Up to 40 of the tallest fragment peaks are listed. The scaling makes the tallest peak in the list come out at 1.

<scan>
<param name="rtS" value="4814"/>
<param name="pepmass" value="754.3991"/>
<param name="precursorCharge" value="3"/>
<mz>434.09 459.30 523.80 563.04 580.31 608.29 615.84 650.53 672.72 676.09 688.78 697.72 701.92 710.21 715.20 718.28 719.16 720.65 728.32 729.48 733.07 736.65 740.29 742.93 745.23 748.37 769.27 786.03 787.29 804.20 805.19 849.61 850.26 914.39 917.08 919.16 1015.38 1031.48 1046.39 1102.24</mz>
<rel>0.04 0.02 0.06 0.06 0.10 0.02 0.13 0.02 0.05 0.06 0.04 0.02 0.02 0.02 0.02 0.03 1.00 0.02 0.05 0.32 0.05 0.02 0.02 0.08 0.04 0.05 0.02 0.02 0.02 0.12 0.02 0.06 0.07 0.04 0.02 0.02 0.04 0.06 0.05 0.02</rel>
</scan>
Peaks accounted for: y4 at 434.09, y5 at 563.04, b9++ at 580.31, b10++ at 615.84, y6 at 676.09, b12++ or y13++ at 729.48, parent-H2O+++ at 748.37, y7 or b6 at 804.20, b15++ at 914.39, b17++ at 1015.38, y9 at 1031.48, b8 at 1046.39
Shortlist:
1) [+229.1629]-LSSEGTLEIANIQIEDSGR (99%)
Modified residues: a TMT 6/10/11-plex tag on the N-terminus
Elemental formula: C92[13C]4H162N25[15N]O36
Explained intensity: 37%
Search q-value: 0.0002
Protein match: Leucine-rich repeat neuronal protein 1 (Lrrn1, Q61809)
Observed mass: 2260.175 Da
Order taken from the database: L1-E8, N11-Q13, D16-S17, G18-R19

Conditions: The specimen is from Mus musculus. For digestion, trypsin was used. The peptide ions were fragmented by CID. The fragment scans are low resolution (about ±0.5 m/z).